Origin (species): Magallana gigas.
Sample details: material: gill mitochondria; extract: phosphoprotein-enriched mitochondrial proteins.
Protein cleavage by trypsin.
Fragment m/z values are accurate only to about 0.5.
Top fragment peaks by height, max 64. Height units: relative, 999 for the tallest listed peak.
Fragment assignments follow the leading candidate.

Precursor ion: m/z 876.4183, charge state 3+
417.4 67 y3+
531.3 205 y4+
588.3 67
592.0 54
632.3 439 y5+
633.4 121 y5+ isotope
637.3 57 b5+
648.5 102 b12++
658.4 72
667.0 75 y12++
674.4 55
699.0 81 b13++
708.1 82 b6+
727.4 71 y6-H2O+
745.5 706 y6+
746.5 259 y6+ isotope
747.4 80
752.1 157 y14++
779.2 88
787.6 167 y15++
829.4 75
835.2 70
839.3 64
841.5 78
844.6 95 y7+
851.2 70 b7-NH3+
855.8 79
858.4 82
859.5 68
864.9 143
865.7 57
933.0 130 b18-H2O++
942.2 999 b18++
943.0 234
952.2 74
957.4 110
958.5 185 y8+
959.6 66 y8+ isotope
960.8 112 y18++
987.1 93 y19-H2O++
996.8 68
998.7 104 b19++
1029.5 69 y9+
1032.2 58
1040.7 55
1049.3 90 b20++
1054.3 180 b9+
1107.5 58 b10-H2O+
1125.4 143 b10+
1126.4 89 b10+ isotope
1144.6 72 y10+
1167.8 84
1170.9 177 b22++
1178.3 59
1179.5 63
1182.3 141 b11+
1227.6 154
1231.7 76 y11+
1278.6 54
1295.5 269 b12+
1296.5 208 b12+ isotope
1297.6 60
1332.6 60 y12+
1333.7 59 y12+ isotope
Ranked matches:
1. LYNDMAC[+57.0215]SVAGITSDANVLTNELR [99%]
Modifications: carbamidomethylation on C7
Molecular formula: C109H179N31O40S2
Calculated monoisotopic mass: 2626.2367 Da
Explained intensity: 74%
Protein match: Proteasome subunit alpha type (A0A8W8HWN1)
Species: Magallana gigas
Stretches of unproven order: L1-M5, C7-V9, L23-R24